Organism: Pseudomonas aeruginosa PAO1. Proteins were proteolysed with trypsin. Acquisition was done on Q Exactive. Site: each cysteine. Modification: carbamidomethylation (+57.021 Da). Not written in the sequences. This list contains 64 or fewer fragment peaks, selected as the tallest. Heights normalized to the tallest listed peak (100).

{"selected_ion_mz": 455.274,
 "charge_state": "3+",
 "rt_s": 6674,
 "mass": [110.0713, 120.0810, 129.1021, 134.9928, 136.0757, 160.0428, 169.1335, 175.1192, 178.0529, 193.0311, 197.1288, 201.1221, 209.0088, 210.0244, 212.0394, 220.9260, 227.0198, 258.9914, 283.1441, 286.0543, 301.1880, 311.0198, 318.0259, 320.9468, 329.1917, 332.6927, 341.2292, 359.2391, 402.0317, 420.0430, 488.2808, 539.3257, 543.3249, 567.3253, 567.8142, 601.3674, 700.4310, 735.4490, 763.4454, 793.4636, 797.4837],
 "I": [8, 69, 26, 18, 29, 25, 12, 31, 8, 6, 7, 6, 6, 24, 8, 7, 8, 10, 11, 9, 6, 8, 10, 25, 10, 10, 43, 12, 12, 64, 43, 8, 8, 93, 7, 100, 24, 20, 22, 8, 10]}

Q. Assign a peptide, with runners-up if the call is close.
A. ARLPEPVIEALR
How sure: 0.99

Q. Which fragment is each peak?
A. internal-PV-CO at 169.1335 | y1 at 175.1192 | internal-PV at 197.1288 | y5++ at 301.1880 | b6++ at 332.6927 | b3 at 341.2292 | y3 at 359.2391 | y4 at 488.2808 | a5 at 539.3257 | b5 at 567.3253 | y5 at 601.3674 | y6 at 700.4310 | a7 at 735.4490 | b7 at 763.4454 | y7 at 797.4837

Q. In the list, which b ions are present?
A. b3, b5, b6 and b7.

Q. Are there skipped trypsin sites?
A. n = 1; after R2.

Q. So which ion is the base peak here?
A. The signal at m/z 601.3674 is annotated y5: the last 5 residues (IEALR), charge 1+.

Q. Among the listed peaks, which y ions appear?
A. y1, y3, y4, y5, y6 and y7.